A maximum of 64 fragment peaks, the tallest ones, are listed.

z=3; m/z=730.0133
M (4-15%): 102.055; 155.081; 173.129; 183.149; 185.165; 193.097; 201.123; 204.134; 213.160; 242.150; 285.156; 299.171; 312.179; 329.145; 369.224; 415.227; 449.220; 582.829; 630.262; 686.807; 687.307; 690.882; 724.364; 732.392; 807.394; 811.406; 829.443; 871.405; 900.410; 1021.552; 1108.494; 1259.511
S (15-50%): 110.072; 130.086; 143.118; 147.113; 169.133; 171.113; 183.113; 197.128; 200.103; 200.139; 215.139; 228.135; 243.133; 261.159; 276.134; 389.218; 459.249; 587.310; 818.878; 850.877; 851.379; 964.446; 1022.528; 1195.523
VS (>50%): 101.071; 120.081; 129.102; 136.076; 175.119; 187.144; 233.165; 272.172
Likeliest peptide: IFQVAQELSGEDM(+15.99)HQFHR
Posterior probability: 99%
Formula: C95H142N28O30S
Share of listed intensity explained: 44%
Precursor neutral mass: 2187.018 Da
Order taken from the database: I1-F2, A5-E7, S9-D12
Fragment assignments: 101.071 -> imm. Q; 102.055 -> imm. E; 110.072 -> imm. H; 120.081 -> imm. F; 175.119 -> y1; 233.165 -> a2; 261.159 -> b2; 299.171 -> int. QVA; 312.179 -> y2; 329.145 -> int. AQE; 389.218 -> b3; 459.249 -> y3; 587.310 -> y4; 630.262 -> y10(2+); 686.807 -> y11(2+); 687.307 -> y11(2+) isotope; 724.364 -> y5; 818.878 -> y14-64(2+); 850.877 -> y14(2+); 851.379 -> y14(2+) isotope; 871.405 -> y6; 900.410 -> y15(2+); 964.446 -> y16(2+); 1108.494 -> y9-64; 1195.523 -> y10-64; 1259.511 -> y10

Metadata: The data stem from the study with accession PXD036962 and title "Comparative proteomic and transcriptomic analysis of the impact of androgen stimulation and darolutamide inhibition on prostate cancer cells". Origin (species): Homo sapiens. Sample details: strain: VCaP; material: prostate cancer cell line. Enzyme used for proteolysis: trypsin. Measured on Q Exactive Plus (HCD).